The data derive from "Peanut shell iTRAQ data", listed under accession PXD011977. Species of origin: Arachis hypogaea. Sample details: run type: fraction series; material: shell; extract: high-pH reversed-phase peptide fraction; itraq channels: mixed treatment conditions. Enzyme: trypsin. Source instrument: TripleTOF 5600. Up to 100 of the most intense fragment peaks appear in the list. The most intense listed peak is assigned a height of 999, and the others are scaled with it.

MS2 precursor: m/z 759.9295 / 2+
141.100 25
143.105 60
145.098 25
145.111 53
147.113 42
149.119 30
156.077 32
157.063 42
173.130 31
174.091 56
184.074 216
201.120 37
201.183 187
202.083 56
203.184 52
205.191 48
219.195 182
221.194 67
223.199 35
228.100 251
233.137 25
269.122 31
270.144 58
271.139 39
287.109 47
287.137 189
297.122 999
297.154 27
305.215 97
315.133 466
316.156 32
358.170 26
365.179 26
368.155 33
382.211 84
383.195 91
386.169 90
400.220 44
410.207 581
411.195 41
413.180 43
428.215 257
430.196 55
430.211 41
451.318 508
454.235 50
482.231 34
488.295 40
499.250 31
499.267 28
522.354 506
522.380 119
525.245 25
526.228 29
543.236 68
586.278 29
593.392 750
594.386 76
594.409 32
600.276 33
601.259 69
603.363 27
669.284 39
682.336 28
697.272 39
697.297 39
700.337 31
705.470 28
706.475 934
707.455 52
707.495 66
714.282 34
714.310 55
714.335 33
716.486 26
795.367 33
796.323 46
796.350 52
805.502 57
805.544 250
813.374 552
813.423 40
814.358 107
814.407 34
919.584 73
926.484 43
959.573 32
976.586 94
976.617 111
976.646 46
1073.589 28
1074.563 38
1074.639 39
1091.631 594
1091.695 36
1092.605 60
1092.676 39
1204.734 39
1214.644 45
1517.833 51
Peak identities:
451.32: y1+
522.35: y2+
593.39: y3+
706.48: y4+
805.54: y5+
919.58: y6+
976.62: y7+
1091.63: y8+
1204.73: y9+
228.10: b2+
315.13: b3+
428.22: b4+
543.24: b5+
714.31: b7+
813.37: b8+
959.57: y7-NH3+
297.12: b3-H2O+
410.21: b4-H2O+
411.20: b4-NH3+
697.27: b7-NH3+
795.37: b8-H2O+
796.35: b8-NH3+
287.14: a3+
400.22: a4+
202.08: int NS
271.14: int GNV
386.17: int DGNV
430.20: int NSID
305.22: intact tag
Candidate sequences:
1. [Acetyl]-ANSIDGNVLAAK[iTRAQ8plex] - 99%
Mods: acetylation on the N-terminus and an iTRAQ 8-plex tag on K12
Elemental formula: C58[13C]7H111N18[15N]O22
Error: +5.8 ppm
Intensity explained: 68%
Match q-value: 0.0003
Precursor neutral mass: 1517.844 Da
Order taken from the database: A1-N2